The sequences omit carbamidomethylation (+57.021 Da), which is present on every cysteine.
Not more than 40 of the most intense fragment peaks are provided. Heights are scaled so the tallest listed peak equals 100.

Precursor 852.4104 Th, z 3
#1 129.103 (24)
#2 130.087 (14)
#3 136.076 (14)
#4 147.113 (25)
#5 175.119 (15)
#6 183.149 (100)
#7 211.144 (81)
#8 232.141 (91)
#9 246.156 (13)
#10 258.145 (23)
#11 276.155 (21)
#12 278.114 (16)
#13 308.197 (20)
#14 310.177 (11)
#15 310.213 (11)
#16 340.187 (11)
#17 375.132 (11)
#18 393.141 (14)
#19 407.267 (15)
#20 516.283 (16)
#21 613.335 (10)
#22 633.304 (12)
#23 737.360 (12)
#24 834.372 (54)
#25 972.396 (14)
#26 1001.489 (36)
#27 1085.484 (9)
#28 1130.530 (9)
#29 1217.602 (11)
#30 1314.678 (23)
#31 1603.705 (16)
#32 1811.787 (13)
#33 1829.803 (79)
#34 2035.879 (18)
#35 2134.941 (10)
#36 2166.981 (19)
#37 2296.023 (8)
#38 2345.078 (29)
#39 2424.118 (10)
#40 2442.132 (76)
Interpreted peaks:
  175.119 y1
  246.156 y2
  1217.602 y11
  136.076 Imm-Y
Assignment: YRMLVGMVDCIFADVAQPDQAR (prob. 60%)
Neutral mass: 2554.209 Da

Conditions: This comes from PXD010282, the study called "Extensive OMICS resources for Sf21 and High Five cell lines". The study's record names Spodoptera frugiperda and Trichoplusia ni. Conditions of this sample: strain: Sf21; material: cells; extract: tryptic peptides, high pH reversed-phase prefractionated; method: MaxQuant Andromeda peak list, HCD FTMS. Digestion was done with trypsin. Where isotope peaks gave a fragment's charge, it was converted to its singly charged m/z.